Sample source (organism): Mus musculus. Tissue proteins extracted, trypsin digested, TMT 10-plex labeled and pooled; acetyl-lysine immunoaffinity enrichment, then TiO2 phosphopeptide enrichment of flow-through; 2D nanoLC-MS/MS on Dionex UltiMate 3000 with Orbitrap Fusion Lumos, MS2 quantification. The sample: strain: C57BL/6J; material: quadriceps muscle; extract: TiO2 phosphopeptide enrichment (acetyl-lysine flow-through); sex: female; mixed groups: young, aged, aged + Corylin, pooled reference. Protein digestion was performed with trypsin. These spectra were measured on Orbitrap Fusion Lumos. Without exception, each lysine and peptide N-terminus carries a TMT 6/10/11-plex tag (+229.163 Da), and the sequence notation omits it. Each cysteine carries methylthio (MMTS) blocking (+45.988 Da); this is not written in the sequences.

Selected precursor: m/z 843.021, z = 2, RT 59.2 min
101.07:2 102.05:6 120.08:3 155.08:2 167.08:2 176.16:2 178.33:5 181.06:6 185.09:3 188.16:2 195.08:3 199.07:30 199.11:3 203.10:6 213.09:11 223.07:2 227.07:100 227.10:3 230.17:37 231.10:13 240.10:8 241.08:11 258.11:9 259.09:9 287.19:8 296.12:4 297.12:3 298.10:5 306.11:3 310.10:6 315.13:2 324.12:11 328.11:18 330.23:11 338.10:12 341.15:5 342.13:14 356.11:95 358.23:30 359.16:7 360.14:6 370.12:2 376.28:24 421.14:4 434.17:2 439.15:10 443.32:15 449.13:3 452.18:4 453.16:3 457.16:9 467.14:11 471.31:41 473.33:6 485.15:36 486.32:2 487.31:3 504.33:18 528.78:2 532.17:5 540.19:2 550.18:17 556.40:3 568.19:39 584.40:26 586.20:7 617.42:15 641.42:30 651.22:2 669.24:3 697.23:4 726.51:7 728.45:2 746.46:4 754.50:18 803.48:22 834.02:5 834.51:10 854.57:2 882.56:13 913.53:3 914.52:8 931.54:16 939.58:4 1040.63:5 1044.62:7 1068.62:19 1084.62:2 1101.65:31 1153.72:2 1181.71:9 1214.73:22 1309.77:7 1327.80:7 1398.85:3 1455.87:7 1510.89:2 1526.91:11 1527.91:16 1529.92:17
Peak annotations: y1 +K 376.28, y2 +Q 504.33, y3 +I 617.42, y4 +E 746.46, y5 +G 803.48, y6 +Q 931.54, y7 +I 1044.62, y8 +G 1101.65, y9 +L 1214.73, y11 +AI 1398.85, b1 +G 287.19, b2 +A 358.23, b3 +I 471.31, b4 +L 584.40, b5 +G 641.42, b6 +I 754.50, b7 +Q 882.56, b8 +G 939.58, b9 +E 1068.62, b10 +I 1181.71, b11 +Q 1309.77, y2-H2O 486.32, y2-NH3 487.31, y4-H2O 728.45, y6-H2O 913.53, y6-NH3 914.52, y8-NH3 1084.62, a2 330.23, a3 443.32, a4 556.40, a6 726.51, a7 854.57, a9 1040.63, a10 1153.72, parent-H2O++ 834.02, parent-NH3++ 834.51, internal QGE-H2O 297.12, internal QGE 315.13, imm(Q) 101.07, imm(E) 102.05, intact tag 230.17
Best match: GAILGIQGEIQK [0.99]
Elemental formula: C70[13C]8H135N17[15N]2O21 | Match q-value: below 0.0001 | Observed mass: 1684.027 Da | Order taken from the database: none